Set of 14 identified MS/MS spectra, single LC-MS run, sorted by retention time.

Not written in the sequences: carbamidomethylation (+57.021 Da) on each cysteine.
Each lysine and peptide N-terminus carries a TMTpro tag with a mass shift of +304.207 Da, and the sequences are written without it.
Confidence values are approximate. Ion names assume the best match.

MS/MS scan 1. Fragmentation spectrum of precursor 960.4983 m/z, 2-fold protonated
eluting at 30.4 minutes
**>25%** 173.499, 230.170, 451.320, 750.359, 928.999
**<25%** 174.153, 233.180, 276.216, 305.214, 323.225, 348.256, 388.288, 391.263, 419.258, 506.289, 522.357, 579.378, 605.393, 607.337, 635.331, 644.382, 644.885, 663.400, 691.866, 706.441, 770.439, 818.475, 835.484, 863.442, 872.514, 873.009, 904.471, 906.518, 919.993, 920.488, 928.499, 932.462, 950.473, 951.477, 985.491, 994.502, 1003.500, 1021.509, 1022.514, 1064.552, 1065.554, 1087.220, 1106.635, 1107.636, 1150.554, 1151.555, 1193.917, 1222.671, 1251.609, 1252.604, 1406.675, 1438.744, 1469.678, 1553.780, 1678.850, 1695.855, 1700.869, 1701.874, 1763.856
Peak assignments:
  451.320 y1
  522.357 y2
  770.439 y4
  419.258 b1
  506.289 b2
  635.331 b3
  750.359 b4
  863.442 b5
  950.473 b6
  1021.509 b7
  1150.554 b8
  1251.609 b9
  1469.678 b11
  605.393 y3-CH4SO
  706.441 y4-CH4SO
  835.484 y5-CH4SO
  906.518 y6-CH4SO
  1106.635 y8-CH4SO
  932.462 b6-H2O
  1003.500 b7-H2O
  391.263 a1
  607.337 a3
  928.499 precursor-CH4SO^2
  305.214 whole tag
  1151.555 b8 iso1
  1252.604 b9 iso1
Peptide call: NSEDLSAETM[Oxidation]AK (confidence 0.99)
Mods: oxidation on M10
Share of listed intensity explained: 44%
Residues whose order the peaks leave open: none

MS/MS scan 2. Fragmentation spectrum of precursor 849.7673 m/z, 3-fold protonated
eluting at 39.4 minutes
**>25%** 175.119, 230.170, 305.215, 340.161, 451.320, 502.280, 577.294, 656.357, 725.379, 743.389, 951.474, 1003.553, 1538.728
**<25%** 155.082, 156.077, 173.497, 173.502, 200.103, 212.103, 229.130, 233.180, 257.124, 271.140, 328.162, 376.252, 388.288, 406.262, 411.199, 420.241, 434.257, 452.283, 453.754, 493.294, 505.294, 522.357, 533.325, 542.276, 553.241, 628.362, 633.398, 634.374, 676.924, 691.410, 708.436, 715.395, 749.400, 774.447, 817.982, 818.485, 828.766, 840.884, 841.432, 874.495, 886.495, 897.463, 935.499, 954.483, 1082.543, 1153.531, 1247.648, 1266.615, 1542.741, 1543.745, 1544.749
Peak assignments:
  451.320 y1
  522.357 y2
  708.436 y3
  406.262 b1
  493.294 b2
  656.357 b3
  743.389 b4
  897.463 b6
  954.483 b7
  1082.543 b8
  691.410 y3-NH3
  1003.553 y6-CH4SO
  725.379 b4-H2O
  628.362 a3
  715.395 a4
  200.103 internal-AAG
  212.103 internal-PGG
  257.124 internal-GQA
  271.140 internal-QAA
  328.162 internal-GQAA
  340.161 internal-PGGQ
  411.199 internal-PGGQA
  305.215 whole tag
Peptide call: TSYSPGGQAAGAQPDM[Oxidation]WAK (confidence 0.99)
Mods: oxidation on M16
Share of listed intensity explained: 47%
Residues whose order the peaks leave open: P5-G6, A9-M16
Probable co-eluting peptide: ELSDSVTLSSSDR, charge 2, m/z 850.44; its peaks: y1 175.119, b3 634.374, b4 749.400, b6 935.499, y9 951.474, y11 1153.531, y12 1266.615

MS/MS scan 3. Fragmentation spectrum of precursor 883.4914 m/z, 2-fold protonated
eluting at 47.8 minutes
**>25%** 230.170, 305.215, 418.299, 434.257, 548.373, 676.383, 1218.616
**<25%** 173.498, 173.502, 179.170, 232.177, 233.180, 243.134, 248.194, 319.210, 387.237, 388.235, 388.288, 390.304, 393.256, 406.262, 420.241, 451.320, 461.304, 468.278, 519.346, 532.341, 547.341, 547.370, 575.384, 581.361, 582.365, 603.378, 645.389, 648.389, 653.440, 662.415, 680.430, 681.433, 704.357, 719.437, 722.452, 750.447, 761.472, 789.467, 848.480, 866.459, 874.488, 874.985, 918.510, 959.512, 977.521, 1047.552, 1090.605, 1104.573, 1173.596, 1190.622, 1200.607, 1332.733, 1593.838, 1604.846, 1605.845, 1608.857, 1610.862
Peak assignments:
  451.320 y1
  548.373 y2
  662.415 y3
  719.437 y4
  848.480 y5
  977.521 y6
  1090.605 y7
  1332.733 y9
  434.257 b1
  547.341 b2
  676.383 b3
  789.467 b4
  918.510 b5
  1047.552 b6
  1104.573 b7
  1218.616 b8
  645.389 y3-NH3
  959.512 y6-H2O
  1200.607 b8-H2O
  406.262 a1
  519.346 a2
  648.389 a3
  761.472 a4
  1190.622 a8
  874.488 precursor-H2O^2
  874.985 precursor-NH3^2
  243.134 internal-LE
  305.215 whole tag
Peptide call: ELELEEGNPK (confidence 0.99)
Mods: only the fixed ones
Share of listed intensity explained: 59%
Residues whose order the peaks leave open: none

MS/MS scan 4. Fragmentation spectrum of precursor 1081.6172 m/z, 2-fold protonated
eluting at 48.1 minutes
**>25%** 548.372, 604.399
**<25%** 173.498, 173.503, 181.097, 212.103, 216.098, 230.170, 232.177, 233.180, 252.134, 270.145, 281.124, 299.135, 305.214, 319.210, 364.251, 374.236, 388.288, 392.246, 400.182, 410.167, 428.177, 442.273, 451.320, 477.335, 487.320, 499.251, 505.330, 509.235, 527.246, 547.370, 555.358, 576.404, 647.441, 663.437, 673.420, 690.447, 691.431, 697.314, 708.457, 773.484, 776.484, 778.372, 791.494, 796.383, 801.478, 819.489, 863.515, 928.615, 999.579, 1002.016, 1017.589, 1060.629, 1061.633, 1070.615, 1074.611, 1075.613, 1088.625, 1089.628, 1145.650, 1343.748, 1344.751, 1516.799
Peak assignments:
  451.320 y1
  548.372 y2
  647.441 y3
  776.484 y4
  863.515 y5
  1074.611 y7
  1145.650 y8
  1343.748 y10
  392.246 b1
  505.330 b2
  604.399 b3
  691.431 b4
  819.489 b5
  1017.589 b7
  1088.625 b8
  487.320 b2-H2O
  673.420 b4-H2O
  801.478 b5-H2O
  999.579 b7-H2O
  1070.615 b8-H2O
  364.251 a1
  477.335 a2
  576.404 a3
  663.437 a4
  791.494 a5
  1060.629 a8
  212.103 internal-PN
  216.098 internal-SQ
  252.134 internal-PTA-H2O
  270.145 internal-PTA
  281.124 internal-PNS-H2O
  299.135 internal-PNS
  428.177 internal-PNSE
  527.246 internal-PNSEV
  305.214 whole tag
  1061.633 a8 iso1
  1075.613 y7 iso1
  1089.628 b8 iso1
  1344.751 y10 iso1
Peptide call: SLVSQPTAPNSEVPK (confidence 0.99)
Mods: only the fixed ones
Share of listed intensity explained: 85%
Residues whose order the peaks leave open: P6-T7, P9-N10

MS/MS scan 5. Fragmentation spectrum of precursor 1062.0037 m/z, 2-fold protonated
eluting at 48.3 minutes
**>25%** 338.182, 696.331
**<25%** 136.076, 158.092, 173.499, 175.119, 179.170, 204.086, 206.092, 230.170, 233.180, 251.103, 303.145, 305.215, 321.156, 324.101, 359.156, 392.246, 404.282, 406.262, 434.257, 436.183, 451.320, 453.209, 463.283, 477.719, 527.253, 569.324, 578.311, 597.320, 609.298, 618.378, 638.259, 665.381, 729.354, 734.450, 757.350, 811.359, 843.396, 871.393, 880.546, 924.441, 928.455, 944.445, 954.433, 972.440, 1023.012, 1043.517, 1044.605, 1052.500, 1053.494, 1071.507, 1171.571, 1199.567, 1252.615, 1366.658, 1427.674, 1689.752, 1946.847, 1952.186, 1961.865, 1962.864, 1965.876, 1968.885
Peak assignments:
  175.119 y1
  338.182 y2
  453.209 y3
  609.298 y5
  696.331 y6
  811.359 y7
  924.441 y8
  1052.500 y9
  1252.615 y11
  1366.658 y12
  1689.752 y14
  434.257 b1
  597.320 b2
  757.350 b3
  871.393 b4
  972.440 b5
  1071.507 b6
  1199.567 b7
  1427.674 b9
  158.092 y1-NH3
  321.156 y2-NH3
  436.183 y3-NH3
  954.433 b5-H2O
  406.262 a1
  569.324 a2
  729.354 a3
  843.396 a4
  944.445 a5
  1043.517 a6
  1171.571 a7
  1053.494 precursor-NH3^2
  324.101 internal-YC
  359.156 internal-DSGV
  136.076 immonium Y
  305.215 whole tag
Peptide call: EYCNTVQLDSGVDYR (confidence 0.99)
Mods: only the fixed ones
Share of listed intensity explained: 78%
Residues whose order the peaks leave open: G11-V12

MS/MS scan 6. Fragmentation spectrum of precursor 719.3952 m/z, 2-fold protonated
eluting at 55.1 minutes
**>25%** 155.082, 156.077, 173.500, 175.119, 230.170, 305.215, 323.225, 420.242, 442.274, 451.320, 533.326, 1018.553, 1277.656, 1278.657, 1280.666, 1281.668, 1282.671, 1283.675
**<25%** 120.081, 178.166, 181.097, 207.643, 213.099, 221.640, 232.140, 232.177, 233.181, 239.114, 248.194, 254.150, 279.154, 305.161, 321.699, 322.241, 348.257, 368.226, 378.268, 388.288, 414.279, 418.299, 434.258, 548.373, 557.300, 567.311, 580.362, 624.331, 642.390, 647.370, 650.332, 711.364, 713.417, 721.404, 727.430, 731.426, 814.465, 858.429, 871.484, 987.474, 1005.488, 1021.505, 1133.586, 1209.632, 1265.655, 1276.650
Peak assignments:
  451.320 y1
  580.362 y2
  727.430 y3
  814.465 y4
  871.484 y5
  1018.553 y6
  420.242 b1
  567.311 b2
  624.331 b3
  711.364 b4
  858.429 b5
  987.474 b6
  120.081 immonium F
  305.215 whole tag
Peptide call: DFGSFEK (confidence 0.99)
Mods: only the fixed ones
Share of listed intensity explained: 28%
Residues whose order the peaks leave open: none

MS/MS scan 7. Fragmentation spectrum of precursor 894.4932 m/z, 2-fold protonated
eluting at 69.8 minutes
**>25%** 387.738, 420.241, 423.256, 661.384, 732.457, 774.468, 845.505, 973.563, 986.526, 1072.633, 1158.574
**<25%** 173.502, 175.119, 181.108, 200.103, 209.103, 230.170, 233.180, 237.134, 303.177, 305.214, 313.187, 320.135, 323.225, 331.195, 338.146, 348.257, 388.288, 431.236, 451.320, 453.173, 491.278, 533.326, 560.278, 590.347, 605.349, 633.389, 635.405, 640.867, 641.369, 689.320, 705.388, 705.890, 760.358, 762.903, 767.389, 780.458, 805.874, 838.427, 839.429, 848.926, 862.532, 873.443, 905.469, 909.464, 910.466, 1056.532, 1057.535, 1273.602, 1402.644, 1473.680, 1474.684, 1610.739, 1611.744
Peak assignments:
  451.320 y1
  635.405 y3
  732.457 y4
  420.241 b1
  491.278 b2
  767.389 b4
  838.427 b5
  909.464 b6
  1056.532 b7
  305.214 whole tag
Peptide call: DAFEAAFPPSK (confidence 0.90)
Mods: only the fixed ones
Share of listed intensity explained: 15%
Residues whose order the peaks leave open: F3-E4, P9-S10

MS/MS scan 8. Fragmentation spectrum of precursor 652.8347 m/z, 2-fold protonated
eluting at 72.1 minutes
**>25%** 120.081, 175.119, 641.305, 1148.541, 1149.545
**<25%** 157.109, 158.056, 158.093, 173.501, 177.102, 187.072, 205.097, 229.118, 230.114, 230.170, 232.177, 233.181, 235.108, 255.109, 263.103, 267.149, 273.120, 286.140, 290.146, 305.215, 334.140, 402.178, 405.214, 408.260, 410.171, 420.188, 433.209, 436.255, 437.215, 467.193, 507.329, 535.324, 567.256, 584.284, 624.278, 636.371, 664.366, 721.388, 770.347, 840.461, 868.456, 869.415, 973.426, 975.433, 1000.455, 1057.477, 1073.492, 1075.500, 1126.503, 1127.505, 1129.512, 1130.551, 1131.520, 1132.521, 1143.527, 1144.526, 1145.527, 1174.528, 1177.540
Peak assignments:
  175.119 y1
  290.146 y2
  437.215 y3
  584.284 y4
  641.305 y5
  770.347 y6
  869.415 y7
  436.255 b1
  535.324 b2
  664.366 b3
  721.388 b4
  868.456 b5
  1130.551 b7
  157.109 y1-H2O
  158.093 y1-NH3
  273.120 y2-NH3
  420.188 y3-NH3
  567.256 y4-NH3
  624.278 y5-NH3
  408.260 a1
  507.329 a2
  636.371 a3
  840.461 a5
  177.102 internal-GF-CO
  187.072 internal-EG
  205.097 internal-GF
  229.118 internal-VE
  235.108 internal-FD-CO
  263.103 internal-FD
  286.140 internal-VEG
  334.140 internal-EGF
  410.171 internal-FFD
  433.209 internal-VEGF
  467.193 internal-GFFD
  120.081 immonium F
  305.215 whole tag
Peptide call: MVEGFFDR (confidence 0.99)
Mods: only the fixed ones
Share of listed intensity explained: 66%
Residues whose order the peaks leave open: none

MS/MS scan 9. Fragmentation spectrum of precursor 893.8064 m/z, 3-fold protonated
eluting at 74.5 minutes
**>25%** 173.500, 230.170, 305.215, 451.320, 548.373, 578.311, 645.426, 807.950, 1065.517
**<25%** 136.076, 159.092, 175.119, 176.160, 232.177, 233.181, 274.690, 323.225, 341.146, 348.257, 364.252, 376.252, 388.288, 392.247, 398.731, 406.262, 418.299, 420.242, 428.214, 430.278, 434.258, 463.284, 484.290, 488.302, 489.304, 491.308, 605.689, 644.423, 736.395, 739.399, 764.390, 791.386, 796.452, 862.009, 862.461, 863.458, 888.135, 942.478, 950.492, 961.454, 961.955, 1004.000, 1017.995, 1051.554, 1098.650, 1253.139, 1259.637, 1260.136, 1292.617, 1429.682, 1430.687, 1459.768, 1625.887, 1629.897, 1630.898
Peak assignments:
  451.320 y1
  548.373 y2
  274.690 y2^2
  645.426 y3
  1098.650 y7
  807.950 y11^2
  1051.554 y15^2
  392.247 b1
  463.284 b2
  578.311 b3
  764.390 b4
  863.458 b5
  950.492 b6
  1065.517 b7
  791.386 b11^2
  961.454 b14^2
  1017.995 b15^2
  364.252 a1
  736.395 a4
  888.135 precursor-NH3^3
  341.146 internal-PEN
  159.092 immonium W
  305.215 whole tag
  961.955 b14^2 iso1
Peptide call: SADWVSDWSSRPENIPPK (confidence 0.99)
Mods: only the fixed ones
Share of listed intensity explained: 57%
Residues whose order the peaks leave open: W8-R11, P12-N14

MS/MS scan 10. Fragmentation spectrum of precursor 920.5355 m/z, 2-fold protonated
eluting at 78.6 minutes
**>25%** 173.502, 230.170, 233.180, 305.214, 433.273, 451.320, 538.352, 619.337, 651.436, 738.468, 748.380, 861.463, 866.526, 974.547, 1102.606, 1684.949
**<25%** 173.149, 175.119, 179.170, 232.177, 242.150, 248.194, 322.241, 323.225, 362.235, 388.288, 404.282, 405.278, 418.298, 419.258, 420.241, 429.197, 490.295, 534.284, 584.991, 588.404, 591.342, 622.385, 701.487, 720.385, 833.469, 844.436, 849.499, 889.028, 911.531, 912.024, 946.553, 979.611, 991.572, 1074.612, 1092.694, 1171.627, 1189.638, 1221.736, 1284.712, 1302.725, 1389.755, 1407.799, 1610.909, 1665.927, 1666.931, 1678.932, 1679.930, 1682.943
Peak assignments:
  451.320 y1
  538.352 y2
  651.436 y3
  738.468 y4
  866.526 y5
  979.611 y6
  1092.694 y7
  1221.736 y8
  1407.799 y10
  433.273 b1
  490.295 b2
  619.337 b3
  748.380 b4
  861.463 b5
  974.547 b6
  1102.606 b7
  1189.638 b8
  1302.725 b9
  1389.755 b10
  849.499 y5-NH3
  844.436 b5-NH3
  1171.627 b8-H2O
  1284.712 b9-H2O
  405.278 a1
  591.342 a3
  720.385 a4
  833.469 a5
  946.553 a6
  1074.612 a7
  911.531 precursor-H2O^2
  912.024 precursor-NH3^2
  242.150 internal-LQ
  429.197 internal-GEEL
  305.214 whole tag
Peptide call: QGEELLQSLSK (confidence 0.99)
Mods: only the fixed ones
Share of listed intensity explained: 74%
Residues whose order the peaks leave open: none

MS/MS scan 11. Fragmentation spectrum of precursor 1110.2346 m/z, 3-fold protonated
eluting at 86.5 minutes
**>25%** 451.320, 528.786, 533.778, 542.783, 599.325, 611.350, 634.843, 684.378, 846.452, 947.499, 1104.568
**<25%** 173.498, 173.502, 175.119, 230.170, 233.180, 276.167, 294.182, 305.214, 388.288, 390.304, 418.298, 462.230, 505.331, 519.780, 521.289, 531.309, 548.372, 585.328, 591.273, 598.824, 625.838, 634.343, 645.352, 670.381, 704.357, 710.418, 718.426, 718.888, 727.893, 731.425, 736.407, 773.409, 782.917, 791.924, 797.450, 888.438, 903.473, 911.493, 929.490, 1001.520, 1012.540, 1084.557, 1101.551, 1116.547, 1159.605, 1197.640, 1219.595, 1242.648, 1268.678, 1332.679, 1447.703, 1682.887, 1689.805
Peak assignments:
  451.320 y1
  611.350 y2
  710.418 y3
  797.450 y4
  911.493 y5
  1012.540 y6
  1159.605 y7
  418.298 b1
  505.331 b2
  731.425 b4
  846.452 b5
  947.499 b6
  1084.557 b7
  542.783 b7^2
  1197.640 b8
  599.325 b8^2
  1268.678 b9
  634.843 b9^2
  684.378 b10^2
  727.893 b11^2
  791.924 b12^2
  1242.648 y8-CH4SO
  1447.703 y23-NH3^2
  929.490 b6-H2O
  533.778 b7-H2O^2
  625.838 b9-H2O^2
  718.888 b11-H2O^2
  782.917 b12-H2O^2
  390.304 a1
  1104.568 precursor-NH3^3
  305.214 whole tag
Peptide call: ISPEDTHLAVSQPLTEM[Oxidation]FTNSVCK (confidence 0.99)
Mods: oxidation on M17
Share of listed intensity explained: 67%
Residues whose order the peaks leave open: P3-E4, P13-M17

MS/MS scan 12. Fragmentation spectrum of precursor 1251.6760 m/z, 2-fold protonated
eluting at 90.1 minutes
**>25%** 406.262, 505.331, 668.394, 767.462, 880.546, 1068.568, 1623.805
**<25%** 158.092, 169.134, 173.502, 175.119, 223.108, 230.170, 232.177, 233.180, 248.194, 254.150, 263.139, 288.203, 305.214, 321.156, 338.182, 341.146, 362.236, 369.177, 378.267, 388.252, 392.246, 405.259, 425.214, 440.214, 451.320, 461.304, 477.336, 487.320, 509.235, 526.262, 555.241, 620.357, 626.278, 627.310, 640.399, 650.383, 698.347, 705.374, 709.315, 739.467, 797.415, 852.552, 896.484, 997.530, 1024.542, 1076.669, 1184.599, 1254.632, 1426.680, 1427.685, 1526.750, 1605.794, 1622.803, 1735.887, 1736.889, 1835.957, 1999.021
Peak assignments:
  175.119 y1
  338.182 y2
  425.214 y3
  526.262 y4
  627.310 y5
  698.347 y6
  797.415 y7
  896.484 y8
  997.530 y9
  1068.568 y10
  1254.632 y12
  1426.680 y14
  1622.803 y16
  1735.887 y17
  406.262 b1
  505.331 b2
  668.394 b3
  767.462 b4
  880.546 b5
  1076.669 b7
  158.092 y1-NH3
  321.156 y2-NH3
  509.235 y4-NH3
  487.320 b2-H2O
  650.383 b3-H2O
  378.267 a1
  477.336 a2
  640.399 a3
  739.467 a4
  852.552 a5
  254.150 internal-PVG
  263.139 internal-VY
  369.177 internal-PVGD
  440.214 internal-PVGDA
  555.241 internal-PVGDAD
  305.214 whole tag
  1427.685 y14 iso1
  1623.805 y16 iso1
Peptide call: TVYVLPVGDADATVVATTSYR (confidence 0.99)
Mods: only the fixed ones
Share of listed intensity explained: 85%
Residues whose order the peaks leave open: P6-V7, G8-D9, A10-D11

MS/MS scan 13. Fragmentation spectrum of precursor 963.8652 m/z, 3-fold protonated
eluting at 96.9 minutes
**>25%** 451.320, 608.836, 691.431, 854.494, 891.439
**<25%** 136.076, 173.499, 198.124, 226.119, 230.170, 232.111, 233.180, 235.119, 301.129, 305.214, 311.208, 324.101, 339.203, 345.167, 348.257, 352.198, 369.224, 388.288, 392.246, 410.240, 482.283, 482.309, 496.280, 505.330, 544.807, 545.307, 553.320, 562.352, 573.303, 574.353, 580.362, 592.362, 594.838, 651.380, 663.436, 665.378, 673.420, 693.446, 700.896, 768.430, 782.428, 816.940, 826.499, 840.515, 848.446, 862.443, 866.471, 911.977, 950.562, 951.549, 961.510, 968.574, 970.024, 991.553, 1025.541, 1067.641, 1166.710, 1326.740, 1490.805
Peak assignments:
  451.320 y1
  580.362 y2
  693.446 y3
  840.515 y4
  968.574 y5
  1067.641 y6
  1166.710 y7
  1326.740 y8
  392.246 b1
  505.330 b2
  592.362 b3
  691.431 b4
  854.494 b5
  991.553 b6
  496.280 b6^2
  544.807 b7^2
  608.836 b8^2
  665.378 b9^2
  700.896 b10^2
  782.428 b11^2
  862.443 b12^2
  911.977 b13^2
  961.510 b14^2
  1025.541 b15^2
  562.352 y2-H2O
  950.562 y5-H2O
  951.549 y5-NH3
  574.353 b3-H2O
  673.420 b4-H2O
  663.436 a4
  826.499 a5
  198.124 internal-PQ-CO
  226.119 internal-PQ
  235.119 internal-HP
  301.129 internal-YH
  324.101 internal-YC
  339.203 internal-PQL
  410.240 internal-PQLA
  573.303 internal-PQLAY
  136.076 immonium Y
  305.214 whole tag
Peptide call: SLSVYHPQLAYCVVQFLEK (confidence 0.99)
Mods: only the fixed ones
Share of listed intensity explained: 69%
Residues whose order the peaks leave open: none

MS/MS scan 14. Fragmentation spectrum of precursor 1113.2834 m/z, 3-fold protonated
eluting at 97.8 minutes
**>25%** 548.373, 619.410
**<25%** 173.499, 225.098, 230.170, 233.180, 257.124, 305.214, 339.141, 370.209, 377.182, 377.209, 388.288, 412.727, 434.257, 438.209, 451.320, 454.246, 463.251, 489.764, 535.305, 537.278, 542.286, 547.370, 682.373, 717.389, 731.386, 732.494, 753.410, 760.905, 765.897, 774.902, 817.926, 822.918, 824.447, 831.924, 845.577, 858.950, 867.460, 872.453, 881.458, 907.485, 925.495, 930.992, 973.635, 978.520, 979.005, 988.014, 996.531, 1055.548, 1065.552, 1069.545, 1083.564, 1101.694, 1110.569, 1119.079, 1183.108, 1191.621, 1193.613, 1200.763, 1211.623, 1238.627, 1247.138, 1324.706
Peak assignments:
  451.320 y1
  548.373 y2
  619.410 y3
  732.494 y4
  845.577 y5
  973.635 y6
  1101.694 y7
  1200.763 y8
  434.257 b1
  535.305 b2
  682.373 b3
  753.410 b4
  824.447 b5
  925.495 b6
  996.531 b7
  1083.564 b8
  1211.623 b9
  1324.706 b10
  731.386 b11^2
  774.902 b12^2
  831.924 b13^2
  881.458 b14^2
  930.992 b15^2
  988.014 b16^2
  1069.545 b17^2
  1119.079 b18^2
  1183.108 b19^2
  1247.138 b20^2
  907.485 b6-H2O
  978.520 b7-H2O
  1065.552 b8-H2O
  1193.613 b9-H2O
  765.897 b12-H2O^2
  822.918 b13-H2O^2
  872.453 b14-H2O^2
  979.005 b16-H2O^2
  1110.569 b18-NH3^2
  1238.627 b20-NH3^2
  225.098 internal-HS
  257.124 internal-QQ
  339.141 internal-HSN
  370.209 internal-QQI
  377.182 internal-VNY
  438.209 internal-HSNV
  305.214 whole tag
Peptide call: ETFAATASQLHSNVVNYVQQILAPK (confidence 0.99)
Mods: only the fixed ones
Share of listed intensity explained: 84%
Residues whose order the peaks leave open: none

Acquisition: The sample under study is from Rattus norvegicus. Whole brain lysed in urea, Lys-C and trypsin digestion, 11-plex or 16-plex TMT labelling, offline basic reversed-phase fractionation, acidic LC-MS/MS on Orbitrap Fusion. Conditions of this sample: material: whole brain. Digestion: trypsin. Measured on Orbitrap Fusion (HCD).